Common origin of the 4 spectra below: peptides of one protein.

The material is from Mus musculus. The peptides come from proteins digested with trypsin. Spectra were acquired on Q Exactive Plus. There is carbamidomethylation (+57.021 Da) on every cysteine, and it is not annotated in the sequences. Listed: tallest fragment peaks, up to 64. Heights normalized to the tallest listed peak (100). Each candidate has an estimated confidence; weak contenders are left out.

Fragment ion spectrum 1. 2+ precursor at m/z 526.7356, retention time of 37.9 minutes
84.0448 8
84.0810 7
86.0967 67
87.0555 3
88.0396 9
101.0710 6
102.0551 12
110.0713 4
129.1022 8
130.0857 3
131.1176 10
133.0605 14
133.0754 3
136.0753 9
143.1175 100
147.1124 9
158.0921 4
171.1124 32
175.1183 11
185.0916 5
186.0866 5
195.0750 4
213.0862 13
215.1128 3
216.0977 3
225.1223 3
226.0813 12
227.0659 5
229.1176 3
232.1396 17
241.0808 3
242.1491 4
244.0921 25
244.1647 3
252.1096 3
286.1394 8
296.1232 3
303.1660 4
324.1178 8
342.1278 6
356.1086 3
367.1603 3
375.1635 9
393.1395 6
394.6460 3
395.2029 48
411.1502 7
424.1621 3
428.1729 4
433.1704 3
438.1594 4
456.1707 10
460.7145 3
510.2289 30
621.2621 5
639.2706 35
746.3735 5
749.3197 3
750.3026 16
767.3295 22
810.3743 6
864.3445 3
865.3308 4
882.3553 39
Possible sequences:
#1 GLDQEDYGR, confident
Interpreted peaks: y1 (175.1183); y2 (232.1396); y3 (395.2029); y4 (510.2289); y5 (639.2706); y6 (767.3295); y7 (882.3553); b2 (171.1124); b3 (286.1394); y1-17 (158.0921); y2-17 (215.1128); y5-18 (621.2621); y6-18 (749.3197); y6-17 (750.3026); y6-18(2+) (375.1635); y7-18 (864.3445); y7-17 (865.3308); y7-17(2+) (433.1704); a2 (143.1175); internal DQ-28 (216.0977); internal LD (229.1176); internal DQ (244.0921); immonium E-18 (84.0448); immonium L/I (86.0967); immonium D (88.0396); immonium Q (101.0710); immonium E (102.0551); immonium Y (136.0753)

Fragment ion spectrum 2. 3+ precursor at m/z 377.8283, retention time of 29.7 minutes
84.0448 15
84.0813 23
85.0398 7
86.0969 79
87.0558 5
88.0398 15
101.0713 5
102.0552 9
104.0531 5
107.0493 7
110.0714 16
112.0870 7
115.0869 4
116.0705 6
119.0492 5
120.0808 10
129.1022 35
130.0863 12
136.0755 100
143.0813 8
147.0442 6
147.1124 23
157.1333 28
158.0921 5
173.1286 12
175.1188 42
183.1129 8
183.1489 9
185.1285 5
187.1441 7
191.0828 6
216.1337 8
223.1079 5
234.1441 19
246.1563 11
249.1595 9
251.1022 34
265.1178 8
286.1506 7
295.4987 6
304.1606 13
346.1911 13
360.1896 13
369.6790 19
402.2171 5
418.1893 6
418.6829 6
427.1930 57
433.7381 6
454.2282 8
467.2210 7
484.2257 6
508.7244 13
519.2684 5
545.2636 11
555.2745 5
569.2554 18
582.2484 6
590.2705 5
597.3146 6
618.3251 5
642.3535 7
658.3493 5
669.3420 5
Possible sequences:
#1 DYDRDYER, confident
Interpreted peaks: y1 (175.1188); y2 (304.1606); y3 (467.2210); y4 (582.2484); y5(2+) (369.6790); y6(2+) (427.1930); y7(2+) (508.7244); y1-17 (158.0921); y2-18 (286.1506); y6-18(2+) (418.1893); y6-17(2+) (418.6829); a1 (88.0398); a2 (251.1022); immonium E-18 (84.0448); immonium E (102.0552); immonium R-17 (112.0870); immonium Y (136.0755)

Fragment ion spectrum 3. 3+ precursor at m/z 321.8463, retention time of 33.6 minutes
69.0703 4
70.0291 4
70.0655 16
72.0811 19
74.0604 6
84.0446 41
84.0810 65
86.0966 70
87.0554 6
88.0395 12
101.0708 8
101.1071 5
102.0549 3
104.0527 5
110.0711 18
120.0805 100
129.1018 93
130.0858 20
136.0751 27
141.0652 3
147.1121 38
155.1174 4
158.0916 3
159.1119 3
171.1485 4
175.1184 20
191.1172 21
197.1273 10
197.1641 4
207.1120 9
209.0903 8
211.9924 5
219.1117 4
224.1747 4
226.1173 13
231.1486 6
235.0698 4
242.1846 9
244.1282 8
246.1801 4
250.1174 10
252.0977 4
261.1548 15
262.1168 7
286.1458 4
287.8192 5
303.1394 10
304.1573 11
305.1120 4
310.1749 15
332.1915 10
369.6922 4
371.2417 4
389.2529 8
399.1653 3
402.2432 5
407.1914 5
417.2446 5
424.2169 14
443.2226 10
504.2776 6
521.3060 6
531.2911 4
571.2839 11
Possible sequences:
#1 KLFDQANK, confident
Interpreted peaks: y1 (147.1121); y1(2+) (74.0604); y2 (261.1548); y3 (332.1915); b2 (242.1846); b3 (389.2529); b4 (504.2776); y1-18 (129.1018); y1-17 (130.0858); y2-17 (244.1282); y4-17 (443.2226); b2-18 (224.1747); b3-18 (371.2417); a1 (101.1071); immonium Q-17 (84.0446); immonium K-17 (84.0810); immonium L/I (86.0966); immonium N (87.0554); immonium D (88.0395); immonium Q (101.0708); immonium F (120.0805)

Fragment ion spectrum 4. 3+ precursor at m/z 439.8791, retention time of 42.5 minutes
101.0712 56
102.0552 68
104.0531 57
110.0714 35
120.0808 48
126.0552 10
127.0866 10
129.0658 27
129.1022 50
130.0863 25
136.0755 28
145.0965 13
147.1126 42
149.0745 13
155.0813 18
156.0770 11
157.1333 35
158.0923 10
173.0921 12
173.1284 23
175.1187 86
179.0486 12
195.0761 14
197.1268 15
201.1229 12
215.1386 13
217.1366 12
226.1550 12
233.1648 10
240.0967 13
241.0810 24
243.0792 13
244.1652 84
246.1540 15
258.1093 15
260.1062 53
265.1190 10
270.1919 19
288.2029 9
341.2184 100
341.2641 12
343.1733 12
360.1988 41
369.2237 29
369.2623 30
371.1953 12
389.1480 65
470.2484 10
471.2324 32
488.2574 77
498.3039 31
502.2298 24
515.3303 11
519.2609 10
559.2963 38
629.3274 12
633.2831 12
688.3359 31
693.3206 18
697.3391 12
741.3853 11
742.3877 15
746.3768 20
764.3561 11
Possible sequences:
#1 MQELQEAQNAR, confident
Interpreted peaks: y1 (175.1187); y2 (246.1540); y3 (360.1988); y4 (488.2574); y5 (559.2963); y6 (688.3359); b2 (260.1062); b3 (389.1480); b4 (502.2298); y1-17 (158.0923); y3-17 (343.1733); y4-18 (470.2484); y4-17 (471.2324); b2-17 (243.0792); immonium Q (101.0712); immonium E (102.0552); immonium M (104.0531)

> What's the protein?
Tight junction protein 2 (Tjp2, Q9Z0U1).

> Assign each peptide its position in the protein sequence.
GLDQEDYGR (177-185), DYDRDYER (217-224), KLFDQANK (820-827), MQELQEAQNAR (1074-1084).

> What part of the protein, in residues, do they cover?
covered=36; length=1167 residues; coverage=3%